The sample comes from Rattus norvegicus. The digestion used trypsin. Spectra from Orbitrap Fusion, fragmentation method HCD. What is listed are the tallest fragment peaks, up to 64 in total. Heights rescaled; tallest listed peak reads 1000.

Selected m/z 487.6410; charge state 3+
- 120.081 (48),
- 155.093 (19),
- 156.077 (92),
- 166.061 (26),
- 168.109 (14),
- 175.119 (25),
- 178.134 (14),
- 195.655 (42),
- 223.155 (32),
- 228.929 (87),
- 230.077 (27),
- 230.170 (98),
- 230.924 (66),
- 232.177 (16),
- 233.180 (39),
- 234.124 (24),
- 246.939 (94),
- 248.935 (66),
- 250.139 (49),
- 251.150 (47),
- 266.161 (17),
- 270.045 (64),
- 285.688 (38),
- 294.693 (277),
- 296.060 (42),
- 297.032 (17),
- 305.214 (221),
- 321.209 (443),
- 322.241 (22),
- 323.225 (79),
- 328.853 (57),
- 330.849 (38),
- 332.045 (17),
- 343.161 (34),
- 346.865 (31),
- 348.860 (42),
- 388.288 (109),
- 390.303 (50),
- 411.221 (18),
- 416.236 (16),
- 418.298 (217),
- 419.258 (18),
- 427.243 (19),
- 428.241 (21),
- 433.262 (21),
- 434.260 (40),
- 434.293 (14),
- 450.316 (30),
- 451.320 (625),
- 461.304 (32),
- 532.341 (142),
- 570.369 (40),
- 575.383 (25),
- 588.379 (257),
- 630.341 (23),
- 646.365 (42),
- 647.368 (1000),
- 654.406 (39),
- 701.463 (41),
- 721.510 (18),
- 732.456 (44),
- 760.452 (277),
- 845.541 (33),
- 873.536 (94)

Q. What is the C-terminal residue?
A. Lysine (K)

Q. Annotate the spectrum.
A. 223.155: int(LH-CO), 230.077: int(ND), 251.150: int(LH), 294.693: y2++, 305.214: intact tag, 343.161: int(NDL), 390.303: a1, 418.298: b1, 434.293: y1-NH3, 451.320: y1, 532.341: b2, 570.369: y2-H2O, 588.379: y2, 630.341: b3-NH3, 647.368: b3, 701.463: y3, 732.456: a4, 760.452: b4, 845.541: a5, 873.536: b5

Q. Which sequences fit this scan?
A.
1. [+304.2071]-LNDLLHK[+304.2071] (very high)

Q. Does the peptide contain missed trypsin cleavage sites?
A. The peptide contains none.

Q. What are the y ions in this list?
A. y1, y2 and y3.

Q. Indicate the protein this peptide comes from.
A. Tudor domain-containing protein 7 (Tdrd7, Q9R1R4), residues 694 to 700.

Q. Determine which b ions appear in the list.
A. b1, b2, b3, b4 and b5.